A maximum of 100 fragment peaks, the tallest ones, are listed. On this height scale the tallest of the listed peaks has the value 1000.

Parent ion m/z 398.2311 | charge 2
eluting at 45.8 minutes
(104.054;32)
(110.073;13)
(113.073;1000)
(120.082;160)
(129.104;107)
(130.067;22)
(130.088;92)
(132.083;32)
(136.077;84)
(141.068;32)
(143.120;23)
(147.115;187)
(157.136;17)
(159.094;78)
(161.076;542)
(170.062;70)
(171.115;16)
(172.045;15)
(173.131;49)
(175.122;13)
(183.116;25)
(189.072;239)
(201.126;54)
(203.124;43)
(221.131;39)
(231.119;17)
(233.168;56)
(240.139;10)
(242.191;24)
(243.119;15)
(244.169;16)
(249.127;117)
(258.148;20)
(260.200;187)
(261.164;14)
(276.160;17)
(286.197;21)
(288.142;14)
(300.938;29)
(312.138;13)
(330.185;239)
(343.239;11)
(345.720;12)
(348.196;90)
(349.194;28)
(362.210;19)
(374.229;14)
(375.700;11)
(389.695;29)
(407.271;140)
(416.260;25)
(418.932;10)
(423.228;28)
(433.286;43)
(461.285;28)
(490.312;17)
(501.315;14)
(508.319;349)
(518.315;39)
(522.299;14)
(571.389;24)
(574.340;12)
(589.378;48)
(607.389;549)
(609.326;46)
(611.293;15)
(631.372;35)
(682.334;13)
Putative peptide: GMVTFIK
Posterior probability: 99%
Chemical formula: C37H62N8O9S
Explained intensity: 64%
Bond coverage: 5 of 6
Species: Carnobacterium maltaromaticum
Fragment annotation: [(104.054, "imm(M)"), (120.082, "imm(F)"), (129.104, "y1-H2O"), (130.088, "y1-NH3"), (147.115, "y1"), (161.076, "a2"), (173.131, "internal-VT-CO"), (183.116, "internal-VT-H2O"), (189.072, "b2"), (201.126, "internal-VT"), (203.124, "internal-MV-CO"), (221.131, "internal-TF-CO"), (231.119, "internal-MV"), (233.168, "internal-FI-CO"), (242.191, "y2-H2O"), (249.127, "internal-TF"), (260.200, "y2"), (261.164, "internal-FI"), (288.142, "b3"), (330.185, "internal-VTF-H2O"), (348.196, "internal-VTF"), (362.210, "internal-TFI"), (407.271, "y3"), (461.285, "internal-VTFI"), (490.312, "y4-H2O"), (508.319, "y4"), (589.378, "y5-H2O"), (607.389, "y5")]

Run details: Recorded for this sample: material: bacterial cells; medium: meat simulation medium; time: exponential growth phase. The peptides result from digestion with trypsin. Spectra from Q Exactive HF-X, fragmentation method HCD.